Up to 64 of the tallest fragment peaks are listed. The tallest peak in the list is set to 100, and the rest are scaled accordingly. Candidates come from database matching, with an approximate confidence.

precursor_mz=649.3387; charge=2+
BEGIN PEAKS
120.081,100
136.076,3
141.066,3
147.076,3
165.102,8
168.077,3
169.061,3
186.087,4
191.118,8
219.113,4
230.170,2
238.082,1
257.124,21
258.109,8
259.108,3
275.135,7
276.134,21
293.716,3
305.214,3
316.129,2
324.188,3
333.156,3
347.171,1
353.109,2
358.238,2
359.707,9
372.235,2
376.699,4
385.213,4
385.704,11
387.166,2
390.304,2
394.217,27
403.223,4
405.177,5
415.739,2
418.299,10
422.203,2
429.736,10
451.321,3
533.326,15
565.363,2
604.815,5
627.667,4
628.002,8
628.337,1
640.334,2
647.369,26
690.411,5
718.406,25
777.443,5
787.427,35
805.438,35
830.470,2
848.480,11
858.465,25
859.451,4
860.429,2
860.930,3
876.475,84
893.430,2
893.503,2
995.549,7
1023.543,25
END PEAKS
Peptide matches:
1. [TMTpro]-LDNASAFQGA, probability 0.99
Calculated mass: 1296.6635 Da; Mass error: -0.5 ppm; Matched intensity: 78%; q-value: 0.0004; Precursor neutral mass: 1296.663 Da
Labelled peaks:
BEGIN PEAKS
120.081,100 [F immonium]
136.076,3 [?]
141.066,3 [?]
147.076,3 [y2]
165.102,8 [?]
168.077,3 [?]
169.061,3 [?]
186.087,4 [internal NA]
191.118,8 [internal AF-CO]
219.113,4 [internal AF]
230.170,2 [?]
238.082,1 [?]
257.124,21 [y3-H2O]
258.109,8 [y3-NH3]
259.108,3 [?]
275.135,7 [y3]
276.134,21 [internal FQ]
293.716,3 [?]
305.214,3 [intact tag]
316.129,2 [?]
324.188,3 [?]
333.156,3 [internal FQG]
347.171,1 [internal AFQ]
353.109,2 [?]
358.238,2 [?]
359.707,9 [?]
372.235,2 [?]
376.699,4 [?]
385.213,4 [?]
385.704,11 [?]
387.166,2 [?]
390.304,2 [a1]
394.217,27 [?]
403.223,4 [?]
405.177,5 [y4-NH3]
415.739,2 [?]
418.299,10 [b1]
422.203,2 [y4]
429.736,10 [?]
451.321,3 [?]
533.326,15 [b2]
565.363,2 [?]
604.815,5 [?]
627.667,4 [?]
628.002,8 [?]
628.337,1 [?]
640.334,2 [p-H2O++]
647.369,26 [b3]
690.411,5 [a4]
718.406,25 [b4]
777.443,5 [a5]
787.427,35 [b5-H2O]
805.438,35 [b5]
830.470,2 [?]
848.480,11 [a6]
858.465,25 [b6-H2O]
859.451,4 [b6-NH3]
860.429,2 [?]
860.930,3 [?]
876.475,84 [b6]
893.430,2 [?]
893.503,2 [?]
995.549,7 [a7]
1023.543,25 [b7]
END PEAKS

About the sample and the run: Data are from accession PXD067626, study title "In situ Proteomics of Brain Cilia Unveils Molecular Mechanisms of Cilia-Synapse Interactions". The analysed material came from Mus musculus. The peptides result from digestion with trypsin. Spectra were acquired by HCD fragmentation.